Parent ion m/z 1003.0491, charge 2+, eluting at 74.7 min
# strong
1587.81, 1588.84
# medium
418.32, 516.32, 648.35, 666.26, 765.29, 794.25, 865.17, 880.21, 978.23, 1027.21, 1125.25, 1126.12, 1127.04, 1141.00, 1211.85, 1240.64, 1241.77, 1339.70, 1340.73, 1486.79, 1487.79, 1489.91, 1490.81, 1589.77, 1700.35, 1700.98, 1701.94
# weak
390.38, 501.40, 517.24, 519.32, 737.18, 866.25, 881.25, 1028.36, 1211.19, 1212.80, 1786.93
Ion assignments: {"y4+": 516.32, "y6+": 794.25, "y7+": 865.17, "y8+": 978.23, "y9+": 1125.25, "y10+": 1240.64, "y11+": 1339.70, "y12+": 1486.79, "y13+": 1587.81, "b1+": 418.32, "b2+": 519.32, "b3+": 666.26, "b4+": 765.29, "b5+": 880.21, "b8+": 1211.85, "b10+": 1489.91, "b2-H2O+": 501.40, "b3-H2O+": 648.35, "a1+": 390.38, "y4+ M+1": 517.24, "y7+ M+1": 866.25, "b5+ M+1": 881.25, "b8+ M+1": 1212.80, "y10+ M+1": 1241.77, "y11+ M+1": 1340.73, "y12+ M+1": 1487.79, "b10+ M+1": 1490.81}
Shortlist:
1) [+304.2054]-ITFVDFIAYDVLER | 99%
PTMs: an iTRAQ 8-plex tag on the N-terminus
Chemical formula: C88[13C]7H145N20[15N]O26
Calculated mass: 2004.0875 Da
Matched intensity: 69%
Bond coverage: 9 of 13

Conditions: The sample was obtained from Rattus rattus. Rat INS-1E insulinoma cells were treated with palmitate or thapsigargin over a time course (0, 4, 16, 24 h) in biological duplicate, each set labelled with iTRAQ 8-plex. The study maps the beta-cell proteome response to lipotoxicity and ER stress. Conditions of this sample: material: INS-1E insulinoma cells; strain: INS-1E. Cleavage enzyme: trypsin. Spectra from LTQ Orbitrap Velos, fragmentation method CID. Fragment m/z values are accurate only to about 0.5.